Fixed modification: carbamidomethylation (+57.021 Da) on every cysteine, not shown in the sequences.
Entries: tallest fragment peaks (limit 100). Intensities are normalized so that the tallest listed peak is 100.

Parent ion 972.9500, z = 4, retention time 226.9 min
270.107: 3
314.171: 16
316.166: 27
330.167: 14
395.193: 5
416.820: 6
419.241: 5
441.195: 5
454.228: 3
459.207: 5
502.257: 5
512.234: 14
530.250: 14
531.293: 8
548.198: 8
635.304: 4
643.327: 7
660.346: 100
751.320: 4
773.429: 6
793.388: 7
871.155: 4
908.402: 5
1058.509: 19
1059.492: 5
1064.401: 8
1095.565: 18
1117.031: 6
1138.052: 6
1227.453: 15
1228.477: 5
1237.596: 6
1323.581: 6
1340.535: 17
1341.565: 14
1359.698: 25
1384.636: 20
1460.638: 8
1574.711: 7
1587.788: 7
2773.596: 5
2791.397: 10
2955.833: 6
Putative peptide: DNKDGSCSAEYIPFAPGDYDVNITYGGAHIPGSPFR picked at isotope +1
Posterior probability: 90%
Molecular formula: C172H247N45O57S; Monoisotopic mass: 3886.7533 Da; Intensity explained: 51%; Bond coverage: 9 of 35; Source protein: Filamin-B (FLNB, O75369); Stretches of unproven order: D1-E10, P13-A15, P16-I23, T24-Y25, G26-H29, P31-S33, P34-R36
Assigned peaks:
270.11  internal PGD
316.17  internal PFA
419.24  y3
548.20  internal PGDYD
643.33  y6-NH3
660.35  y6
773.43  y7
1059.49  y20-H2O++
1064.40  b10
1095.57  y11
1117.03  y21++
1227.45  b11
1340.54  b12
1359.70  y13

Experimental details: The sample was obtained from Homo sapiens. Experimental condition: material: eutopic endometrial stromal cells; clinical group: control (no endometriosis); method: SILAC spike-in standard, Q Exactive LC-MS/MS. Enzyme used for proteolysis: trypsin. Note that fragmentation was by HCD.